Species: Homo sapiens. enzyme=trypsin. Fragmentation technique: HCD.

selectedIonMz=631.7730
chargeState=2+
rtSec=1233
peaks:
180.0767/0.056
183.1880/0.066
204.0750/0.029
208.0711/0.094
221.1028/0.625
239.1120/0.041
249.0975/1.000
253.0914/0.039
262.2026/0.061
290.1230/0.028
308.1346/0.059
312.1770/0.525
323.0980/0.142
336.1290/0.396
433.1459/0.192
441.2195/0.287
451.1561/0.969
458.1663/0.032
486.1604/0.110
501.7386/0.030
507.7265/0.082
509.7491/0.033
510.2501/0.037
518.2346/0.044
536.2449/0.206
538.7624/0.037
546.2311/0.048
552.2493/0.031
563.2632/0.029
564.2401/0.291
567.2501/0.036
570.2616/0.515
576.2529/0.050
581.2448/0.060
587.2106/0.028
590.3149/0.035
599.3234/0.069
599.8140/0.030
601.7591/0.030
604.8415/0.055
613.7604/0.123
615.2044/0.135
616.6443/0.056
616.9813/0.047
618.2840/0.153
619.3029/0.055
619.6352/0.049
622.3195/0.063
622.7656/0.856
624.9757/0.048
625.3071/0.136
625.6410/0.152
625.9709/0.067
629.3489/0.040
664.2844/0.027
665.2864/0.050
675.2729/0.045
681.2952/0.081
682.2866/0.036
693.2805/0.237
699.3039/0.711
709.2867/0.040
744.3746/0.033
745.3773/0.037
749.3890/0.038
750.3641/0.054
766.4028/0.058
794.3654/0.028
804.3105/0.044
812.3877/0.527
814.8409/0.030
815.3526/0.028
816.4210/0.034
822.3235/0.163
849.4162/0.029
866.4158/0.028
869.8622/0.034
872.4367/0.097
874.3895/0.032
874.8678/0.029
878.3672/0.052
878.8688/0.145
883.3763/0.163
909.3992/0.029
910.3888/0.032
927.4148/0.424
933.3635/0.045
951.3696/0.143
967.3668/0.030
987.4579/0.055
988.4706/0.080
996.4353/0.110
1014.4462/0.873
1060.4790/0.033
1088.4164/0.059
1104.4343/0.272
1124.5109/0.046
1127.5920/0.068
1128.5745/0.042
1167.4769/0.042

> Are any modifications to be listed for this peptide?
Yes. Modification(s): cyclisation to pyroglutamate on the N-terminus.

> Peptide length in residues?
The peptide has 10 residues.

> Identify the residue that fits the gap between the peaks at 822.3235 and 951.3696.
A difference of 129.0461 is observed; it matches glutamate (E), residue mass 129.0426.

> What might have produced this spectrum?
{"[-17.0265]-QHSDLEEEHR": 0.99}

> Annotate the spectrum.
y2 at 312.1770; y3 at 441.2195; y4 at 570.2616; y5 at 699.3039; y6 at 812.3877; y7 at 927.4148; y8 at 1014.4462; y8^2+ at 507.7265; y9^2+ at 576.2529; b2 at 249.0975; b3 at 336.1290; b4 at 451.1561; b5 at 564.2401; b6 at 693.2805; b7 at 822.3235; b8 at 951.3696; b9 at 1088.4164; y4-H2O at 552.2493; y5-H2O at 681.2952; y7-H2O at 909.3992; y7-NH3 at 910.3888; y8-H2O at 996.4353; y9-H2O^2+ at 567.2501; b4-H2O at 433.1459; b5-H2O at 546.2311; b6-H2O at 675.2729; b7-H2O at 804.3105; b8-H2O at 933.3635; a2 at 221.1028; a3 at 308.1346; a5 at 536.2449; a6 at 665.2864; precursor-H2O^2+ at 622.7656

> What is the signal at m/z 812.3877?
At m/z 812.3877: y6, corresponding to the last 6 residues (LEEEHR), charge 1+.

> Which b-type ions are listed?
b2, b3, b4, b5, b6, b7, b8 and b9.

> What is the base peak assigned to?
The peak at m/z 249.0975 comes from b2, that is, the first 2 residues (QH), charge 1+.